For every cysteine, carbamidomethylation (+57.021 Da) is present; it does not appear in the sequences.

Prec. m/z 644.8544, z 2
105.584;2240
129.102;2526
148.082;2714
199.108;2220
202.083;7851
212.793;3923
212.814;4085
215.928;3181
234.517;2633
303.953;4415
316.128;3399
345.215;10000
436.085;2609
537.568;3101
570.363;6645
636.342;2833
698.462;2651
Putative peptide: SNNFQKPKPTK (confidence 0.99)
Modifications: none | Elemental formula: C57H93N17O17 | Monoisotopic mass: 1287.6935 Da | Explained intensity: 57% | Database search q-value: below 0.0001
Fragment matches:
m/z 129.102: y1-H2O
m/z 199.108: internal PT
m/z 202.083: b2
m/z 316.128: b3
m/z 345.215: y3
m/z 570.363: y5
m/z 636.342: parent-NH3^2
m/z 698.462: y6

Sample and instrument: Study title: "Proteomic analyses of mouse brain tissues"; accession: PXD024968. Organism(s): Mus musculus. The digest was prepared with trypsin. Setup: Q Exactive HF, HCD.